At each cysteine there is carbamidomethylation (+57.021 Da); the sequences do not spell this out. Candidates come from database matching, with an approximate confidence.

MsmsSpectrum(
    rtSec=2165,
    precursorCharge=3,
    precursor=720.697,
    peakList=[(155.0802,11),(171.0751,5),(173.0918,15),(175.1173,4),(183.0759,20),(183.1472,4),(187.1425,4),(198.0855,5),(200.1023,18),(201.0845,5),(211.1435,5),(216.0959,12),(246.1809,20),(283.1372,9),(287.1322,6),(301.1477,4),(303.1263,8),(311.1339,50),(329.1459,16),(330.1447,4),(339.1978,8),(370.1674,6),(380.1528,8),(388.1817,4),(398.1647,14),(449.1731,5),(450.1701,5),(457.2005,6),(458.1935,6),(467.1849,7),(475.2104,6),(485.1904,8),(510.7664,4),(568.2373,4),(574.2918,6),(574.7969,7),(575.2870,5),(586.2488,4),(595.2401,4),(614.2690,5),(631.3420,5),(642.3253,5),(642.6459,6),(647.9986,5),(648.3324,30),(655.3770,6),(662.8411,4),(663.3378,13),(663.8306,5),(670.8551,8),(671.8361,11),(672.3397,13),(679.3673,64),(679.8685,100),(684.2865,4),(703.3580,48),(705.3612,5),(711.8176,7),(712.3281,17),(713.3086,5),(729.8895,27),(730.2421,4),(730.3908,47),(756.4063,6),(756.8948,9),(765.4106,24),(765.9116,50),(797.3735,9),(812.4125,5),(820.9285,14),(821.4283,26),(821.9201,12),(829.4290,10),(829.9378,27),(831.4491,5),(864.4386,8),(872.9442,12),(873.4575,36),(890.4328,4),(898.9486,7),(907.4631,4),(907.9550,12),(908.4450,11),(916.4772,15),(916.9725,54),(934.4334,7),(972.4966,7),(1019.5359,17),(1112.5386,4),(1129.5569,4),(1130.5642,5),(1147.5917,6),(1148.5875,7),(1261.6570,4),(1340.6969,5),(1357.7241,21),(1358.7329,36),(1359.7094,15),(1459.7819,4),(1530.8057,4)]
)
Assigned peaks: {"y(2)": 246.1809, "y(7)": 703.3580, "y(8)": 831.4491, "y(10)": 1019.5359, "y(11)": 1147.5917, "y(11)^2": 574.2918, "y(13)": 1357.7241, "y(13)^2": 679.3673, "y(14)^2": 729.8895, "y(15)^2": 765.4106, "y(16)^2": 829.4290, "y(17)^2": 872.9442, "y(18)^2": 916.4772, "b(2)": 201.0845, "b(3)": 329.1459, "y(11)-H2O": 1129.5569, "y(11)-NH3": 1130.5642, "y(13)-NH3": 1340.6969, "y(13)-NH3^2": 670.8551, "y(15)-H2O^2": 756.4063, "y(15)-NH3^2": 756.8948, "y(16)-NH3^2": 820.9285, "y(17)-NH3^2": 864.4386, "y(18)-H2O^2": 907.4631, "y(18)-NH3^2": 907.9550, "b(2)-H2O": 183.0759, "b(3)-H2O": 311.1339, "b(4)-H2O": 398.1647, "b(5)-H2O": 485.1904, "b(7)-H2O": 684.2865, "a(2)": 173.0918, "a(3)": 301.1477, "AQS internal": 287.1322, "QSS internal": 303.1263, "PLQ internal": 339.1978, "SQAT internal": 388.1817, "PLQTSK internal": 655.3770, "y(11)^2 13C": 574.7969, "y(13)^2 13C": 679.8685, "y(14)^2 13C": 730.3908, "y(16)-NH3^2 13C": 821.4283, "y(11) 13C": 1148.5875}
Best candidate: EAQSSQATPLQTSKPGSSEVK (99%)
Chemical formula: C89H150N26O36
Theoretical neutral mass: 2159.0706 Da
From protein: 5'-3' exoribonuclease 1 (Xrn1, G3GSY8)
Taxon: Cricetulus griseus
Order not fixed by the main ion series: E1-A2, P9-L10, T12-S13, P15-E19, V20-K21

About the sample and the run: Sample source (organism): Cricetulus griseus. Sample conditions: strain: CHO-K1 (monoclonal antibody producing); material: cells; medium: SFM-II; treatment: temperature shift to 31 °C. Cleaved with trypsin. Acquisition: HCD on Orbitrap Eclipse.